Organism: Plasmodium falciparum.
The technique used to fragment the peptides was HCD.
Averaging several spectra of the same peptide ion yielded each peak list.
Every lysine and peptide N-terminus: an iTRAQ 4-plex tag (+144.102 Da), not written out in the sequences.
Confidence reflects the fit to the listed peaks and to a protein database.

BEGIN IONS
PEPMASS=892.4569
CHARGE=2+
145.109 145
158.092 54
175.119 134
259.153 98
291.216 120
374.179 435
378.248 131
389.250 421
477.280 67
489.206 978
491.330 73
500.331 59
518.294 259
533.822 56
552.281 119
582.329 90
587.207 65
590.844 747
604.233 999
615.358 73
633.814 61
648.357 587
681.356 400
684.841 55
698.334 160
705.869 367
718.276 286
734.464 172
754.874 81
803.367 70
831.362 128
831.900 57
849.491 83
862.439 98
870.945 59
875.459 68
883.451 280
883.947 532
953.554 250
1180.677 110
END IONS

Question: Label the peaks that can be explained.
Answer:
mz,ion
175.119,y1+
389.250,y3+
518.294,y4+
681.356,y5+
953.554,y6+
477.280,y6++
533.822,y7++
1180.677,y8+
590.844,y8++
648.357,y9++
705.869,y10++
259.153,b1+
374.179,b2+
489.206,b3+
604.233,b4+
718.276,b5+
831.362,b6+
552.281,b7++
633.814,b8++
698.334,b9++
754.874,b10++
158.092,y1-NH3+
582.329,y8-NH3++
587.207,b4-NH3+
803.367,a6+
883.451,prec-H2O++
883.947,prec-NH3++
500.331,internal NIK
615.358,internal DNIK
145.109,whole tag

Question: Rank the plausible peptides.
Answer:
* NDDDNIKYEITR | almost certain, 99%

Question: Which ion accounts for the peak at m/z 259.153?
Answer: That's b1+ at m/z 259.153, in other words the first residue (N), charge 1+.